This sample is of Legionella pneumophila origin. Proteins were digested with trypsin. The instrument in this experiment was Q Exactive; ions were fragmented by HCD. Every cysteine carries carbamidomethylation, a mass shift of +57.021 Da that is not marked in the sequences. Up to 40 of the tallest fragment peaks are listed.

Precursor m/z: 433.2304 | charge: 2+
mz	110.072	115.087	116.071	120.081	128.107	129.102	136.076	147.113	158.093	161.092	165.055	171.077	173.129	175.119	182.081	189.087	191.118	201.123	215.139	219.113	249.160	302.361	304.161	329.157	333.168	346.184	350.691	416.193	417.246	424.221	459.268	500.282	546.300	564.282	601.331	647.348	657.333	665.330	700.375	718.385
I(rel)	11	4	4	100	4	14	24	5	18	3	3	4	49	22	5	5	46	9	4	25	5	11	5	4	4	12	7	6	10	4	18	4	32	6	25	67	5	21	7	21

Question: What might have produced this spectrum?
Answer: FATSINGR
Conf.: 99%

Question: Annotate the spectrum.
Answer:
- 175.12: y1
- 346.18: y3
- 459.27: y4
- 546.30: y5
- 647.35: y6
- 718.39: y7
- 219.11: b2
- 158.09: y1-NH3
- 329.16: y3-NH3
- 700.38: y7-H2O
- 350.69: y7-H2O(2+)
- 191.12: a2
- 424.22: parent-H2O(2+)
- 161.09: internal-TS-CO
- 171.08: internal-TS-H2O
- 173.13: internal-SI-CO
- 189.09: internal-TS
- 201.12: internal-SI
- 120.08: Imm-F

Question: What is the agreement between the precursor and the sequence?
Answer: Theory gives m/z 433.2300; the error is then +1.0 ppm.